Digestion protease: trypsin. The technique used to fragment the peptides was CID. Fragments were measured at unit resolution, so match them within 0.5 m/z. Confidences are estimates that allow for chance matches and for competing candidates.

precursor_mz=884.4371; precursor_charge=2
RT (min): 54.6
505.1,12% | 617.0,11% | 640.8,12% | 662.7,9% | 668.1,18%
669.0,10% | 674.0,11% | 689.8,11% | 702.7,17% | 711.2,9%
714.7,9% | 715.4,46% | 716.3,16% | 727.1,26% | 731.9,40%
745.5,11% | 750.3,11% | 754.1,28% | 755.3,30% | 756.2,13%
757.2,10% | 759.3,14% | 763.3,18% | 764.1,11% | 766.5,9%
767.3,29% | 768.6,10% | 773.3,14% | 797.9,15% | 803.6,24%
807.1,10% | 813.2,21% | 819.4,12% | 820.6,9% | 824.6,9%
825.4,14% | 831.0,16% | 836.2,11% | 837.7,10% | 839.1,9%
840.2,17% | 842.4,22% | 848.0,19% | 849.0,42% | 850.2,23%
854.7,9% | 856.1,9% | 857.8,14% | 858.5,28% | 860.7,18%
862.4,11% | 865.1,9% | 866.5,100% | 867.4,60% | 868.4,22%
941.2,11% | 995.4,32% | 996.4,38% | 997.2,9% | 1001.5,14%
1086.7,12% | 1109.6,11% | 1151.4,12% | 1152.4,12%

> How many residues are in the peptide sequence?
Length: 17 residues.

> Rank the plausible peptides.
EITSGEGVEVVYDSVGK
Match probability: 0.99

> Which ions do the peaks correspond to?
505.1 is y5 | 617.0 is b6 | 668.1 is y6 | 669.0 is y6 M+1 | 755.3 is b8-H2O | 756.2 is b8-H2O M+1 | 767.3 is y7 | 773.3 is b8 | 866.5 is y8 | 867.4 is y8 M+1 | 995.4 is y9 | 1001.5 is b10 | 1151.4 is y11

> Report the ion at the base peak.
You are looking at y8 at m/z 866.5, which corresponds to the last 8 residues (VVYDSVGK), charge 1+.

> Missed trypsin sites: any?
None.

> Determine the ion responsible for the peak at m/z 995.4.
The peak at m/z 995.4 is y9: the last 9 residues (EVVYDSVGK), charge 1+.